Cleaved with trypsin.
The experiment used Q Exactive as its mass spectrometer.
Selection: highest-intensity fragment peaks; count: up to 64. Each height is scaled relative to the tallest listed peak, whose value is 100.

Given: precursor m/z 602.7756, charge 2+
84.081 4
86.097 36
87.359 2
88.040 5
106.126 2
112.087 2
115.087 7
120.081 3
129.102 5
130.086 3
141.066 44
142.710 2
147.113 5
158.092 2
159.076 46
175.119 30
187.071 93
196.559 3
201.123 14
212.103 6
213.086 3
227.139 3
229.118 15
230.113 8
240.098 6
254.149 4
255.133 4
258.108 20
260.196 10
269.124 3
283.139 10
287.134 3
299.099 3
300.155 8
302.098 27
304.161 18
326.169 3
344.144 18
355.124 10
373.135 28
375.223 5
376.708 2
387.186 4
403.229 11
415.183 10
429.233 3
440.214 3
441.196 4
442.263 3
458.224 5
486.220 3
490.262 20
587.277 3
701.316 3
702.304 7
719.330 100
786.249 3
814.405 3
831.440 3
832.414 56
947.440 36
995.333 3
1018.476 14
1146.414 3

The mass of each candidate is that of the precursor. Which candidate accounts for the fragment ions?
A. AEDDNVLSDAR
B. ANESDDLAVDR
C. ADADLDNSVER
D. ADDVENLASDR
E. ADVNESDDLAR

The answer is C.

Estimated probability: 99%
Matched peaks:
ion	m/z
y_6	719.330
b_2	187.071
y_7	832.414
a_2	159.076
Imm-L/I	86.097
y_8	947.440
y_1	175.119
b_4	373.135
int(DAD)	302.098
y_4	490.262
b_3	258.108
y_2	304.161
int(DLD)	344.144
int(DL)	229.118
y_9	1018.476
int(DL-CO)	201.123
y_3	403.229
b_4-H2O	355.124
int(DADL)	415.183
int(ADL)	300.155
a_3	230.113
y_6-NH3	702.304
b_3-H2O	240.098
a_5	458.224
Imm-D	88.040
y_5-NH3	587.277
y_6-H2O	701.316
y_7-H2O	814.405
b_5	486.220
y_2-NH3	287.134
y_1-NH3	158.092
Imm-R-NH3	112.087